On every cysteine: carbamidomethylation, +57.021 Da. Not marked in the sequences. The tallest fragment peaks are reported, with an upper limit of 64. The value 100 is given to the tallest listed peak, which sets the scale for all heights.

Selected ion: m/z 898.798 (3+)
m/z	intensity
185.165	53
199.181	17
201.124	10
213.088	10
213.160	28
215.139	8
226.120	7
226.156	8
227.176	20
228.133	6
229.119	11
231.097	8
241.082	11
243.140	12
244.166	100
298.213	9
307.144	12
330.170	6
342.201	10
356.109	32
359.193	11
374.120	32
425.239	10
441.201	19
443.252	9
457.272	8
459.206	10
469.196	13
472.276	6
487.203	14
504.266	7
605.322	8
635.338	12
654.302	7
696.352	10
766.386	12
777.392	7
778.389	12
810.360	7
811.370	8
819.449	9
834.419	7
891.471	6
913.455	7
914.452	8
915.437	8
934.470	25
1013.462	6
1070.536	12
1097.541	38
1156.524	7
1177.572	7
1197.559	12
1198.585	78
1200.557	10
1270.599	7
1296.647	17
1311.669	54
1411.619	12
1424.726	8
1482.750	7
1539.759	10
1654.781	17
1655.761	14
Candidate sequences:
* LVETLLENKPSSLNDQFMYIDPK: 99%
PTMs: none
Monoisotopic mass: 2693.3622 Da
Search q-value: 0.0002
Order taken from the database: L1-V2, L5-K9, P10-L13, D15-Q16, P22-K23
Peak identities: a2 185.165, b2 213.160, y2-H2O 226.156, y4-NH3 2+ 228.133, y2 244.166, b3 342.201, y3 359.193, b4-H2O 425.239, b4 443.252, y4 472.276, y5 635.338, y6 766.386, b16 2+ 891.471, y7 913.455, y7 isotope 914.452, y9 1156.524, y10 1270.599, y14 1654.781
Likely also present: EEDILTYDLTTDLEK, charge 2, m/z 899.44; its peaks: b3 374.120, b4 487.203, y4 504.266, y7 819.449, y8 934.470, y9 1097.541, y10 1198.585, y11 1311.669

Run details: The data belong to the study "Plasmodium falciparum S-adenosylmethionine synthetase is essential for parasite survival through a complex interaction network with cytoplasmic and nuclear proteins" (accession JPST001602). Experimental condition: organism: Plasmodium falciparum; strain: NF54; extract: streptavidin pull-down of biotinylated proteins; method: nanoLC-MS/MS Orbitrap Exploris 480 DDA positive mode. The digest was prepared with trypsin. The peptide ions were fragmented by HCD.